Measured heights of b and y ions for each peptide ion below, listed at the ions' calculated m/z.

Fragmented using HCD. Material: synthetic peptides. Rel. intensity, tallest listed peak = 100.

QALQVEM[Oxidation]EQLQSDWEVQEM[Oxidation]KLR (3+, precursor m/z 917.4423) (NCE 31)
	175.119=29 = y1
	200.103=33 = b2
	313.187=73 = b3
	617.816=24 = y9++
	692.376=22 = y5
	782.875=42 = y12++
	820.435=52 = y6
	919.503=60 = y7
	1048.546=30 = y8
	1106.006=53 = y17++
	1155.541=78 = y18++
	1234.625=63 = y9
	1436.684=100 = y11

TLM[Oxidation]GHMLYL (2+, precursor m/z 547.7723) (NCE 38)
	132.102=100 = y1
	215.139=71 = b2
	295.165=56 = y2
	556.255=89 = b5
	687.295=80 = b6
	800.379=40 = b7

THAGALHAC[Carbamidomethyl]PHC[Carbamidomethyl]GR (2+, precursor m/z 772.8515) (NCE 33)
	232.140=10 = y2
	239.114=84 = b2
	310.151=30 = b3
	367.172=9 = b4
	392.171=11 = y3
	438.210=39 = b5
	497.708=12 = y8++
	551.294=36 = b6
	618.280=16 = y11++
	626.283=46 = y5
	653.798=100 = y12++
	688.353=22 = b7
	722.328=34 = y13++
	759.390=23 = b8
	786.313=40 = y6
	857.351=67 = y7
	919.420=18 = b9
	994.409=85 = y8
	1107.494=34 = y9
	1153.532=7 = b11
	1178.531=11 = y10
	1235.552=59 = y11
	1306.589=53 = y12

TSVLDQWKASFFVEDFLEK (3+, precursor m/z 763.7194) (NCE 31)
	147.113=19 = y1
	189.087=61 = b2
	276.155=23 = y2
	288.155=32 = b3
	389.239=14 = y3
	536.308=20 = y4
	651.335=30 = y5
	730.377=24 = y12++
	780.377=78 = y6
	823.417=20 = y13++
	879.446=82 = y7
	887.446=18 = y14++
	944.959=65 = y15++
	1001.501=100 = y16++
	1026.514=59 = y8
	1051.036=55 = y17++
	1094.552=21 = y18++
	1173.583=18 = y9
	1260.615=37 = y10
	1331.652=36 = y11

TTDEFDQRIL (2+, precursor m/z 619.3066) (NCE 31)
	132.102=5 = y1
	203.103=30 = b2
	318.130=15 = b3
	401.287=9 = y3
	447.172=9 = b4
	529.346=58 = y4
	644.373=40 = y5
	791.441=59 = y6
	920.484=38 = y7
	993.427=5 = b8
	1035.510=100 = y8
	1136.558=9 = y9

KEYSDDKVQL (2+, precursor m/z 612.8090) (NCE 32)
	132.102=15 = y1
	258.145=31 = b2
	260.160=60 = y2
	359.229=11 = y3
	421.208=31 = b3
	483.232=23 = b8++
	487.324=15 = y4
	508.240=8 = b4
	547.262=35 = b9++
	602.351=24 = y5
	623.267=28 = b5
	717.378=15 = y6
	738.294=88 = b6
	804.410=49 = y7
	866.389=72 = b7
	965.457=100 = b8
	967.473=88 = y8
	1096.516=54 = y9

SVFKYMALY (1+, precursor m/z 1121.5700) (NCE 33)
	187.108=30 = b2
	334.176=28 = b3
	462.271=26 = b4
	625.334=100 = b5
	756.375=46 = b6
	788.401=13 = y6
	827.412=44 = b7
	940.496=13 = b8

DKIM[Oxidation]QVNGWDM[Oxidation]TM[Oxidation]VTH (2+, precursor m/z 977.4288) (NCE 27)
	156.077=100 = y1
	244.129=23 = b2
	257.124=73 = y2
	356.193=15 = y3
	357.213=32 = b3
	731.376=40 = b6
	751.311=16 = y6
	845.419=15 = b7
	866.338=28 = y7
	919.915=22 = y15++
	1109.439=31 = y9
	1223.482=44 = y10

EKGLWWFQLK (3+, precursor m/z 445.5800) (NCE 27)
	147.113=18 = y1
	258.145=9 = b2
	260.197=16 = y2
	268.166=10 = y4++
	388.255=12 = y3
	535.324=100 = y4
	614.330=10 = b5
	721.403=45 = y5

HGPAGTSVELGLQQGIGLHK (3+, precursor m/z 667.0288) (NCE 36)
	147.113=21 = y1
	195.088=23 = b2
	284.172=53 = y2
	354.177=12 = b8++
	363.178=7 = b4
	397.256=8 = y3
	418.698=12 = b9++
	420.199=7 = b5
	454.277=46 = y4
	475.241=9 = b10++
	521.247=15 = b6
	567.361=8 = y5
	608.279=45 = b7
	624.383=36 = y6
	707.347=36 = b8
	752.441=15 = y7
	836.390=100 = b9
	880.500=13 = y8
	949.474=16 = b10
	993.584=13 = y9
	1006.495=51 = b11
	1050.605=41 = y10
	1119.579=15 = b12

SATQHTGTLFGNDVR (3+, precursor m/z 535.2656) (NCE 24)
	159.076=14 = b2
	175.119=2 = y1
	252.132=1 = y4++
	260.124=2 = b3
	263.124=1 = b5++
	274.187=25 = y2
	280.643=2 = y5++
	313.648=1 = b6++
	342.159=1 = b7++
	354.177=40 = y6++
	389.214=5 = y3
	392.683=5 = b8++
	410.719=6 = y7++
	449.225=9 = b9++
	461.243=1 = y8++
	489.754=1 = y9++
	503.257=16 = y4
	522.759=4 = b10++
	525.242=3 = b5
	540.278=1 = y10++
	551.270=1 = b11++
	560.279=100 = y5
	608.807=7 = y11++
	626.289=4 = b6
	665.805=1 = b13++
	672.836=4 = y12++
	683.311=3 = b7
	707.347=75 = y6
	715.339=1 = b14++
	723.360=48 = y13++
	758.879=4 = y14++
	784.358=26 = b8
	820.431=6 = y7
	897.442=31 = b9
	921.479=1 = y8
	978.500=2 = y9
	1044.511=2 = b10
	1079.548=2 = y10
	1101.532=1 = b11
	1216.607=1 = y11

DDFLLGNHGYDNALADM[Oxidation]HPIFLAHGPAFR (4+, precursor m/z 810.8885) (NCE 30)
	175.119=17 = y1
	231.061=29 = b2
	342.682=32 = y6++
	378.130=100 = b3
	490.277=32 = y4
	491.214=38 = b4
	503.931=10 = y13+++
	508.277=7 = y9++
	542.273=5 = y14+++
	547.299=67 = y5
	565.952=8 = y15+++
	603.647=9 = y16+++
	604.298=17 = b5
	613.346=62 = y11++
	681.291=6 = b12++
	681.875=18 = y12++
	684.358=31 = y6
	716.810=26 = b13++
	755.393=47 = y13++
	755.395=47 = y7
	812.906=29 = y14++
	822.731=8 = y22+++
	848.425=56 = y15++
	860.745=5 = y23+++
	868.479=9 = y8
	879.752=31 = y24+++
	904.967=29 = y16++
	912.421=14 = b8
	917.447=32 = y25+++
	940.485=7 = y17++
	955.141=22 = y26+++
	997.507=7 = y18++
	1008.431=6 = b18++
	1015.547=15 = y9
	1165.063=7 = y21++
	1225.684=41 = y11
	1279.094=10 = b23++
	1361.576=6 = b12
	1432.613=17 = b13

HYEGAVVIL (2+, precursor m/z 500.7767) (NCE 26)
	132.102=26 = y1
	245.186=27 = y2
	301.130=4 = b2
	329.153=3 = b6++
	378.687=8 = b7++
	558.231=7 = b5
	657.299=53 = b6
	756.367=100 = b7
	869.452=18 = b8

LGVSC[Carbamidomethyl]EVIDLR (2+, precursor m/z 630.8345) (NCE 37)
	171.113=17 = b2
	175.119=14 = y1
	270.181=5 = b3
	288.203=100 = y2
	357.213=3 = b4
	403.230=11 = y3
	452.731=2 = y7++
	496.247=1 = y8++
	516.314=13 = y4
	517.244=1 = b5
	615.382=22 = y5
	646.286=1 = b6
	744.425=25 = y6
	904.456=24 = y7
	973.466=4 = b9
	991.488=65 = y8
	1090.556=4 = y9
	1147.578=15 = y10